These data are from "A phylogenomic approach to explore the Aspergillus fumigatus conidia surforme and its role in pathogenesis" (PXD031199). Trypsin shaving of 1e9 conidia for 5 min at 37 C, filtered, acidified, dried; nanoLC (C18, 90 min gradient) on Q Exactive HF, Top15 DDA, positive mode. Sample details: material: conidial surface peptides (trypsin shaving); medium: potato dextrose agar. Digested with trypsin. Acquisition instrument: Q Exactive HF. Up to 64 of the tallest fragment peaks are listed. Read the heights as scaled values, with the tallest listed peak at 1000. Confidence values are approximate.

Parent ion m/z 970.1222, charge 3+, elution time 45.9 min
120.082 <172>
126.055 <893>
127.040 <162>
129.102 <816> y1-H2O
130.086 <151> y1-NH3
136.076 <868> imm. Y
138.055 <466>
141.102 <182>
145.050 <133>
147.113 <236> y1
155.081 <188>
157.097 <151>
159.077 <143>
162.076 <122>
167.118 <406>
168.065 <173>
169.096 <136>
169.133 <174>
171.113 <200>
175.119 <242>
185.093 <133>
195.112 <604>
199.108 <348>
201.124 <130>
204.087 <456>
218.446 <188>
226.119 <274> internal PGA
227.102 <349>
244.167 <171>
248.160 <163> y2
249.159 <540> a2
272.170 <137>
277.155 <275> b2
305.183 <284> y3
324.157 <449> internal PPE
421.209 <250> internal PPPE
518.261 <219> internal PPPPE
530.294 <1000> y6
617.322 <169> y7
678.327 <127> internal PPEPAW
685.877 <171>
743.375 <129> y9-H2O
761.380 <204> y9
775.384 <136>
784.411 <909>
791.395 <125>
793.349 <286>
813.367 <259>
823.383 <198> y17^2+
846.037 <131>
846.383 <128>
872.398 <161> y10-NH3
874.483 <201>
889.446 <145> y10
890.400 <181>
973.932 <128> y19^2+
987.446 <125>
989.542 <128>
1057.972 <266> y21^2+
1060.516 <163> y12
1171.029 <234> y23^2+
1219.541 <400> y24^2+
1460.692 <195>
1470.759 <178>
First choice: IYPPPPEPAWDADRENGNQGSSPGAGTK
Chance of being right: 99%
PTMs: none | Formula: C126H186N36O44 | Calculated monoisotopic mass: 2907.3424 Da | Matched intensity: 45% | Backbone bonds with an ion: 14 of 27 | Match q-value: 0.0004 | Observed mass: 2907.345 Da | Residues whose order the peaks leave open: I1-Y2, P6-E7, P8-A9, W10-D11, A12-N16, G17-N18, G20-S21, P23-A25